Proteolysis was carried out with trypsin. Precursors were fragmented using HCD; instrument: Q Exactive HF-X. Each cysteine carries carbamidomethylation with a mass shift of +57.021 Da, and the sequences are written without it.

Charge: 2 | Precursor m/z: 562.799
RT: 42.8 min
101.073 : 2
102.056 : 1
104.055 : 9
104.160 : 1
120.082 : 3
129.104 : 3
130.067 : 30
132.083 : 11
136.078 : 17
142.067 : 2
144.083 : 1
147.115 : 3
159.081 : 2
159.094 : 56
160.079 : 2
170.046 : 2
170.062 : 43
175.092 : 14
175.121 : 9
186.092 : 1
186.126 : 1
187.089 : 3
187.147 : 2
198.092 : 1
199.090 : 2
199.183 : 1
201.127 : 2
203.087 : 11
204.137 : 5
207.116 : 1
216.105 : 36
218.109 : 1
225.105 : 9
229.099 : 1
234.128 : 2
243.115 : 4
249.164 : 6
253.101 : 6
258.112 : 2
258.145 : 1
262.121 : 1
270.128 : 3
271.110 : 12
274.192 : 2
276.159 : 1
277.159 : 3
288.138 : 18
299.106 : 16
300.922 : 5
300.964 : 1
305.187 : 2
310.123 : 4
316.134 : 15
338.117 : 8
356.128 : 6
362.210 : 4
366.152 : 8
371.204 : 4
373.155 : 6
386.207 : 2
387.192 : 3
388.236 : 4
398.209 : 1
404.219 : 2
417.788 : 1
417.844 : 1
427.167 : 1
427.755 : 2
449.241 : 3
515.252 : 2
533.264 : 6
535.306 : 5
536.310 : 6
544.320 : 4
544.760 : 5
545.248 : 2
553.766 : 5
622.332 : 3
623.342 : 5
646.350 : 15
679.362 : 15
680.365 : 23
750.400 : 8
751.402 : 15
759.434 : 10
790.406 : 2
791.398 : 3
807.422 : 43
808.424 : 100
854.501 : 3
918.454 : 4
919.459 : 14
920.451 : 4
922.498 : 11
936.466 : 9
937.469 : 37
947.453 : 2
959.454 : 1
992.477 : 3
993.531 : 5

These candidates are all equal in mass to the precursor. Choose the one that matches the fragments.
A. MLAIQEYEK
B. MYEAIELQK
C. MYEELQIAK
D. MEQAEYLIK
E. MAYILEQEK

Answer E: MAYILEQEK. Matched ions (b and y): 3 for A, 2 for B, 2 for C, 2 for D and 10 for E.

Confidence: 90%
Fragment ions: Y immonium 136.078; y5 646.350; a2 175.092; y7 922.498; b2 203.087; y6 759.434; M immonium 104.055; b3 366.152; y4 533.264; y8 993.531; y3-17 387.192; y1-18 129.104; y1 147.115; y3 404.219; y3-18 386.207; Q immonium 101.073; y4-18 515.252; y2 276.159; E immonium 102.056; y2-18 258.145
Likely interfering peptide: WEGAGSFNVR [z=2] - y1 175.121; y2 274.192; b2 316.134; b3 373.155; y3 388.236; y4 535.306; y6 679.362; y7 750.400; y8 807.422; y9 936.466